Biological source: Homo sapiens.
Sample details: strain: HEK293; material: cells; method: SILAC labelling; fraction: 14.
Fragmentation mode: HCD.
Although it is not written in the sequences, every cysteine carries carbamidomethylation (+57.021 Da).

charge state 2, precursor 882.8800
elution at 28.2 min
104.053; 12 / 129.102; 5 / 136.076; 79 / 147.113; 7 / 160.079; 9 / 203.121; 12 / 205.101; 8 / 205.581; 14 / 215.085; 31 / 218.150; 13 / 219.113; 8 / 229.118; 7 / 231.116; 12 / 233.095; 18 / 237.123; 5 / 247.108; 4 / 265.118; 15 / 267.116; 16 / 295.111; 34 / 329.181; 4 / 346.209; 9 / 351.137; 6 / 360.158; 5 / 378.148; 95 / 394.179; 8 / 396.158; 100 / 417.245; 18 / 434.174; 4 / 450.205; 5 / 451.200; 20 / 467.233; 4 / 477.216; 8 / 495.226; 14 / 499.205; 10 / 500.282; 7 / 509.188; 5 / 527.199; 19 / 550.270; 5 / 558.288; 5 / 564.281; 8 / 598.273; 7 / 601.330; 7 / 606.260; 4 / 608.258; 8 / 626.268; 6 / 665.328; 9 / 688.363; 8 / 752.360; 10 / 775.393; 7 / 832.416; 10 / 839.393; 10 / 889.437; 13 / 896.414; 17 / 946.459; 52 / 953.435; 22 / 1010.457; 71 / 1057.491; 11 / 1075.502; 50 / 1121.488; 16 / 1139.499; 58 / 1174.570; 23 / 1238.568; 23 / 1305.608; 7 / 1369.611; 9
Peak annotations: {"147.113": "y1 +K", "218.150": "y2 +A", "346.209": "y3 +Q", "417.245": "y4 +A", "564.281": "y5 +M(ox)", "665.328": "y6 +T", "752.360": "y7 +S", "839.393": "y8 +S", "896.414": "y9 +G", "953.435": "y10 +G", "1010.457": "y11 +G", "1139.499": "y12 +E", "1238.568": "y13 +V", "1369.611": "y14 +M", "233.095": "b2 +MT", "396.158": "b3 +Y", "527.199": "b4 +M", "626.268": "b5 +V", "129.102": "y1-H2O", "329.181": "y3-NH3", "500.282": "y5-CH4SO", "601.330": "y6-CH4SO", "688.363": "y7-CH4SO", "775.393": "y8-CH4SO", "832.416": "y9-CH4SO", "889.437": "y10-CH4SO", "946.459": "y11-CH4SO", "1075.502": "y12-CH4SO", "1121.488": "y12-H2O", "1174.570": "y13-CH4SO", "1305.608": "y14-CH4SO", "215.085": "b2-H2O", "378.148": "b3-H2O", "509.188": "b4-H2O", "608.258": "b5-H2O", "205.101": "a2", "499.205": "a4", "598.273": "a5", "203.121": "internal MV-CO", "229.118": "internal VE", "231.116": "internal MV", "237.123": "internal TY-CO", "247.108": "internal TY-H2O", "265.118": "internal TY", "267.116": "internal YM-CO", "295.111": "internal YM", "360.158": "internal MVE", "394.179": "internal YMV", "495.226": "internal TYMV", "104.053": "immonium M", "136.076": "immonium Y"}
Rank 1: MTYMVEGGGSSTM(ox)AQAK - 0.99
Mods: oxidation on M13
Precursor mass error: -4.2 ppm
Explained intensity: 91%
Cleavages seen: 15 of 16
From protein: Uroporphyrinogen decarboxylase (UROD, P06132)
Precursor neutral mass: 1763.745 Da
Order taken from the database: M1-T2